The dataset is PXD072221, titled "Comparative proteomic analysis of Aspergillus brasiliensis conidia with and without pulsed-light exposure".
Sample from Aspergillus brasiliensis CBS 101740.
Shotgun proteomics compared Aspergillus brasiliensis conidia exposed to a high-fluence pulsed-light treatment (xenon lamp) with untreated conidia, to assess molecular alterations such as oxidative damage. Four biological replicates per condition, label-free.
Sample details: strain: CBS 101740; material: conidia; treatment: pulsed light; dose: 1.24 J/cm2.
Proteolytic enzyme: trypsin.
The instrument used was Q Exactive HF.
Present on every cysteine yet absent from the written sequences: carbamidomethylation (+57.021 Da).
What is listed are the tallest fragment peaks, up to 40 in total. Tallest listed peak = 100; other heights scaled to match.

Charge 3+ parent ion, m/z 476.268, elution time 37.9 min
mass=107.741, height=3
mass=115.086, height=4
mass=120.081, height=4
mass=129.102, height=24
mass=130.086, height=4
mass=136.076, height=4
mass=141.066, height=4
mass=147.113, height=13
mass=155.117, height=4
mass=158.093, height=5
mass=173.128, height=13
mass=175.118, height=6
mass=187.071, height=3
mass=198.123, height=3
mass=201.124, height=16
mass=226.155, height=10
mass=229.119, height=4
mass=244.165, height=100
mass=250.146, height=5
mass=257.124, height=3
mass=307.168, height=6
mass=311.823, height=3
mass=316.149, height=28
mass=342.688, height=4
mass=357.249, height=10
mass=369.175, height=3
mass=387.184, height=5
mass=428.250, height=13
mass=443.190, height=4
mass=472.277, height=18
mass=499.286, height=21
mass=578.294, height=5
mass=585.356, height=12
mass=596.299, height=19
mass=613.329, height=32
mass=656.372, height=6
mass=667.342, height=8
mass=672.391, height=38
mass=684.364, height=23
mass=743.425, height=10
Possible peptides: {"KLDAANAASLDIPK": "confident"}
Monoisotopic mass: 1425.7827 Da
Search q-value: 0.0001
Protein: Transaldolase (ASPBRDRAFT_175619, A0A1L9ULK4)
Location: 263-276
Annotation:
mass=107.741, height=3 = unassigned
mass=115.086, height=4 = unassigned
mass=120.081, height=4 = unassigned
mass=129.102, height=24 = y1-H2O+
mass=130.086, height=4 = y1-NH3+
mass=136.076, height=4 = unassigned
mass=141.066, height=4 = unassigned
mass=147.113, height=13 = y1+
mass=155.117, height=4 = unassigned
mass=158.093, height=5 = unassigned
mass=173.128, height=13 = internal SL-CO
mass=175.118, height=6 = unassigned
mass=187.071, height=3 = internal DA
mass=198.123, height=3 = unassigned
mass=201.124, height=16 = internal SL
mass=226.155, height=10 = y2-H2O+
mass=229.119, height=4 = internal LD
mass=244.165, height=100 = y2+
mass=250.146, height=5 = b5++
mass=257.124, height=3 = internal AAN
mass=307.168, height=6 = b6++
mass=311.823, height=3 = unassigned
mass=316.149, height=28 = internal SLD
mass=342.688, height=4 = b7++
mass=357.249, height=10 = y3+
mass=369.175, height=3 = unassigned
mass=387.184, height=5 = internal ASLD
mass=428.250, height=13 = b4+
mass=443.190, height=4 = unassigned
mass=472.277, height=18 = y4+
mass=499.286, height=21 = b5+
mass=578.294, height=5 = unassigned
mass=585.356, height=12 = y5+
mass=596.299, height=19 = b6-NH3+
mass=613.329, height=32 = b6+
mass=656.372, height=6 = a7+
mass=667.342, height=8 = b7-NH3+
mass=672.391, height=38 = y6+
mass=684.364, height=23 = b7+
mass=743.425, height=10 = y7+